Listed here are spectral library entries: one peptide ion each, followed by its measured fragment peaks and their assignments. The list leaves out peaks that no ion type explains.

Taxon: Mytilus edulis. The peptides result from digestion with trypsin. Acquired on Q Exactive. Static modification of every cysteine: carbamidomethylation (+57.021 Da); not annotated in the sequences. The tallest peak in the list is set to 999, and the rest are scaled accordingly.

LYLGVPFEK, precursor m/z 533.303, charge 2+
84.044; 100 "E-H2O immonium"
84.081; 191 "K-NH3 immonium"
86.097; 999 "L/I immonium"
102.055; 44 "E immonium"
120.081; 490 "F immonium"
129.102; 225 "y1-H2O"
130.086; 56 "y1-NH3"
136.075; 745 "Y immonium"
147.113; 175 "y1"
217.132; 31 "int PF-CO"
245.126; 47 "int PF"
249.159; 382 "a2"
276.155; 34 "y2"
277.153; 107 "b2"
374.170; 111 "int PFE"
423.223; 36 "y3"
520.276; 401 "y4"
676.365; 105 "y6"
789.444; 120 "y7"
Confidence in the match: 0.99

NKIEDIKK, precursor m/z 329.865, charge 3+
74.060; 27 "y1(2+)"
84.044; 77 "E-H2O immonium"
84.081; 903 "K-NH3 immonium"
86.096; 968 "L/I immonium"
87.055; 144 "a1"
88.039; 361 "D immonium"
101.107; 49 "K immonium"
102.055; 88 "E immonium"
129.102; 999 "y1-H2O"
130.086; 223 "y1-NH3"
147.112; 315 "y1"
186.136; 35 "y3-NH3(2+)"
194.648; 641 "y3(2+)"
226.117; 130 "b2-NH3"
242.185; 61 "int KI"
243.145; 75 "b2"
245.076; 29 "int ED"
257.196; 84 "y2-H2O"
258.179; 68 "y2-NH3"
275.206; 357 "y2"
307.678; 33 "y5-H2O(2+)"
338.216; 28 "b3-H2O"
339.202; 42 "b3-NH3"
356.227; 71 "b3"
358.159; 47 "int IED"
373.225; 39 "y6(2+)"
388.290; 85 "y3"
437.271; 45 "y7(2+)"
486.251; 36 "int KIED"
503.316; 73 "y4"
583.266; 42 "b5-NH3"
600.294; 43 "b5"
614.348; 37 "y5-H2O"
632.358; 107 "y5"
745.443; 30 "y6"
Confidence in the match: 0.99

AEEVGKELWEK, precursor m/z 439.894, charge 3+
102.055; 793 "E immonium"
129.102; 830 "y1-H2O"
130.086; 322 "y1-NH3"
147.112; 381 "y1"
159.091; 354 "W immonium"
173.091; 999 "a2"
186.123; 307 "int GK"
201.086; 425 "b2"
231.097; 142 "int EE-CO"
241.080; 94 "int EE-H2O"
258.144; 328 "y2-H2O"
259.091; 146 "int EE"
276.154; 212 "y2"
297.155; 68 "int GKE-H2O"
300.169; 46 "int LW"
315.164; 53 "int GKE"
316.129; 82 "int WE"
330.128; 55 "b3"
414.233; 47 "int EVGK"
428.249; 64 "int GKEL"
429.208; 82 "int ELW"
445.243; 160 "y7(2+)"
462.233; 276 "y3"
494.774; 156 "y8(2+)"
550.289; 140 "y9-H2O(2+)"
557.303; 44 "y4-H2O"
575.318; 210 "y4"
614.812; 57 "y10-H2O(2+)"
615.315; 84 "y10-H2O(2+) isotope"
686.349; 117 "y5-H2O"
704.360; 298 "y5"
832.447; 47 "y6"
889.474; 469 "y7"
988.552; 72 "y8"
Confidence in the match: 0.99

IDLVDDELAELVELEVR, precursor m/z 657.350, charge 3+
158.093; 55 "y1-NH3"
175.119; 127 "y1"
185.130; 63 "int LA"
201.088; 67 "int AE"
201.124; 496 "a2"
215.139; 142 "int EL-CO"
229.117; 328 "b2"
243.133; 88 "int EL"
274.187; 457 "y2"
342.200; 291 "b3"
358.161; 88 "int DEL"
360.103; 84 "int DDE"
403.226; 143 "y3"
473.184; 81 "int DDEL"
516.314; 517 "y4"
645.356; 999 "y5"
650.357; 100 "y11(2+)"
744.423; 872 "y6"
782.364; 113 "b7-H2O"
800.366; 281 "b7"
857.508; 482 "y7"
986.549; 293 "y8"
1057.589; 306 "y9"
Confidence in the match: 0.99

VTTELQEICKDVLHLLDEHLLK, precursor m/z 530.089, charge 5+
183.112; 72 "b2-H2O"
201.123; 262 "b2"
260.195; 341 "y2"
311.188; 78 "y5-H2O(2+)"
353.181; 159 "int ELQ-H2O"
371.193; 278 "int ELQ"
380.191; 81 "int EHL"
495.218; 257 "int LDEH"
510.338; 187 "y4"
559.320; 161 "y9(2+)"
578.318; 190 "y14(3+)"
639.382; 277 "y5"
722.912; 74 "y12(2+)"
737.374; 69 "y6-NH3"
739.403; 214 "y18(3+)"
754.405; 440 "y6"
866.971; 158 "y14(2+)"
867.489; 999 "y7"
979.522; 175 "y16-NH3(2+)"
980.574; 617 "y8"
988.031; 148 "y16(2+)"
988.535; 246 "y16(2+) isotope"
1117.638; 311 "y9"
1444.821; 84 "y12"
Confidence in the match: 0.99